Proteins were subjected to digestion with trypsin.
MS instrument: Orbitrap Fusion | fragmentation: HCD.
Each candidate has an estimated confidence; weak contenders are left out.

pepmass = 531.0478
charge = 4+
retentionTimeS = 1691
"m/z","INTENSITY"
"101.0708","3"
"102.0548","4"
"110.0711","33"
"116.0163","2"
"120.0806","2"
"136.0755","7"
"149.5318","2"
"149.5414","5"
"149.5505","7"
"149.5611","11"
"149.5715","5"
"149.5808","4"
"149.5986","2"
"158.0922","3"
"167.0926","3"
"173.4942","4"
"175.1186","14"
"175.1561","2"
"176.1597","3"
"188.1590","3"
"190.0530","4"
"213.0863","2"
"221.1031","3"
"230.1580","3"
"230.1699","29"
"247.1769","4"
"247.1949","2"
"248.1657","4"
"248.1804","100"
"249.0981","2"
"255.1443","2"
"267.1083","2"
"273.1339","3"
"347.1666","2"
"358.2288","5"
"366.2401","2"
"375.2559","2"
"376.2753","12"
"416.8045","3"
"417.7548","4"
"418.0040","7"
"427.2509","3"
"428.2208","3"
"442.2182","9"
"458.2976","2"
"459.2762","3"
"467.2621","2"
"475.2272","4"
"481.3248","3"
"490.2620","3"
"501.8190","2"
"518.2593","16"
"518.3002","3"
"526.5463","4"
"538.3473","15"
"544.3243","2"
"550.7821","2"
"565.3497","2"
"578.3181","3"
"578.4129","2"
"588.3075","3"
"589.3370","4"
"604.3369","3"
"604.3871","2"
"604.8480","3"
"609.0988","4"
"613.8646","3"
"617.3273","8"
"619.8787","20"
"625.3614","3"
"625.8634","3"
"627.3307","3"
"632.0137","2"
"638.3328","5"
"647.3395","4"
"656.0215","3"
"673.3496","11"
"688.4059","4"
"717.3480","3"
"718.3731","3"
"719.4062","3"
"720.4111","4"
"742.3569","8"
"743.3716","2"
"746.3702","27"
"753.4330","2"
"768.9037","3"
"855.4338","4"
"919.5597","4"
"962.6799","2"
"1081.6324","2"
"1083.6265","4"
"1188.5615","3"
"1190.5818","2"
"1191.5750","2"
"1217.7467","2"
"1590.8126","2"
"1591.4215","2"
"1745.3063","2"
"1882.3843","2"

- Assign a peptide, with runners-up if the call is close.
  (tmt)-QC(cam)VEHYNEVK(tmt)K(tmt) [0.99]

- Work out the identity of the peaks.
  101.0708 = immonium Q; 102.0548 = immonium E; 110.0711 = immonium H; 136.0755 = immonium Y; 230.1699 = whole tag; 358.2288 = b1; 376.2753 = y1; 416.8045 = y3(2+); 442.2182 = b5(2+); 459.2762 = y7(3+); 481.3248 = y4(2+); 490.2620 = a2; 518.2593 = b2; 526.5463 = p-H2O(4+); 538.3473 = y5(2+); 589.3370 = a3; 617.3273 = b3; 619.8787 = y6(2+); 688.4059 = y7(2+); 718.3731 = a4; 746.3702 = b4
Looks chimeric with: (tmt)-QHRPGQQMTLEIQGDR, charge 4, m/z 531.53; its peaks: 175.1186 = y1; 347.1666 = y3; 475.2272 = y4; 588.3075 = y5; 717.3480 = y6; 1190.5818 = y10